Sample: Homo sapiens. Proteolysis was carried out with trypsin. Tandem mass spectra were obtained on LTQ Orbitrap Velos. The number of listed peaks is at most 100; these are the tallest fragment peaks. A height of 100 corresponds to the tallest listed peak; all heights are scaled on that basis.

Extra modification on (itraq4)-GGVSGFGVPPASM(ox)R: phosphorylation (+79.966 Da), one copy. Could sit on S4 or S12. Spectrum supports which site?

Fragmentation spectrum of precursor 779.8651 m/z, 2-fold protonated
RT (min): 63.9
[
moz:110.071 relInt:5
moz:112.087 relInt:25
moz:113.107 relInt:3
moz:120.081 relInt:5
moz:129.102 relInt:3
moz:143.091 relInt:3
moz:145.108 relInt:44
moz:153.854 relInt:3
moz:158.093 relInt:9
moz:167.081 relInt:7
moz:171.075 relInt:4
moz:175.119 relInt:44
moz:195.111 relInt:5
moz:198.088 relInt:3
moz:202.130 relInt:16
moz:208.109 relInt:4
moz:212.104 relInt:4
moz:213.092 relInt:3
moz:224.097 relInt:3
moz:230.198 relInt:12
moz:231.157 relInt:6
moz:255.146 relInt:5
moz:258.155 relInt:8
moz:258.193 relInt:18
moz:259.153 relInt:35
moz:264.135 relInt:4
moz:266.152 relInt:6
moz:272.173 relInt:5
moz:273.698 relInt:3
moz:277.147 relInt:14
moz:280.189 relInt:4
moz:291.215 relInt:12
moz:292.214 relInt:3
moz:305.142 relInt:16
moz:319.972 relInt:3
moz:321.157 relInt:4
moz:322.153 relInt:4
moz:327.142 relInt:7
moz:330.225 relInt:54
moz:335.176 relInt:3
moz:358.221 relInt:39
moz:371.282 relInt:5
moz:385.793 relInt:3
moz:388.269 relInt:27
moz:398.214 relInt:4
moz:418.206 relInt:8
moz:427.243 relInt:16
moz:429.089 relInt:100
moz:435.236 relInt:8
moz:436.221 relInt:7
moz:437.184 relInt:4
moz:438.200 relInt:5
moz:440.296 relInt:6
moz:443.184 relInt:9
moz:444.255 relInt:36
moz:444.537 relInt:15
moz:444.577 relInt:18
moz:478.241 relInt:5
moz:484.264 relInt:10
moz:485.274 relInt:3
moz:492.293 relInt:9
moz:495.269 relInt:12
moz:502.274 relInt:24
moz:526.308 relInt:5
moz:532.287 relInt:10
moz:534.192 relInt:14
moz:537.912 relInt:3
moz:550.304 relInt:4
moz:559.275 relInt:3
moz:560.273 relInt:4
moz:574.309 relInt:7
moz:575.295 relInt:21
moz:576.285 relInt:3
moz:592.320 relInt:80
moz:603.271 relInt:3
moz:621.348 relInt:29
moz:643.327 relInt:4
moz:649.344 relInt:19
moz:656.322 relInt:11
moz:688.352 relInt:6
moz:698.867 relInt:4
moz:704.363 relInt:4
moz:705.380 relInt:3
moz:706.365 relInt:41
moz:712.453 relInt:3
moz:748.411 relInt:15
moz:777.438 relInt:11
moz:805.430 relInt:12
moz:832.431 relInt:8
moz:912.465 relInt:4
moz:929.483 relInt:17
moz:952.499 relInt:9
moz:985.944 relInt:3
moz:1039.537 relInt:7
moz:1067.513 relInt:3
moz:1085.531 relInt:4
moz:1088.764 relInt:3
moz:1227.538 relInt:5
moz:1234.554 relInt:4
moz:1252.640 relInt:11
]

The modification resides on S12; written in full, (itraq4)-GGVSGFGVPPAS(ph)M(ox)R. b5 at 502.274, b6 at 649.344 and b7 at 706.365 can be matched with the modification on S12, but not with it on S4.

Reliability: 0.99
Fragment ions:
y1: 175.12
y2: 322.15
b1: 202.13
b2: 259.15
b3: 358.22
b5: 502.27
b6: 649.34
b7: 706.37
b8: 805.43
y1-NH3: 158.09
y2-CH4SO: 258.16
y6-H3PO4: 656.32
b4-H2O: 427.24
b5-H2O: 484.26
b7-H2O: 688.35
a2: 231.16
a3: 330.23
a6: 621.35
a8: 777.44
internal PPA: 266.15
imm R-NH3: 112.09
imm F: 120.08
cleaved tag: 145.11
b5-H2O 13C: 485.27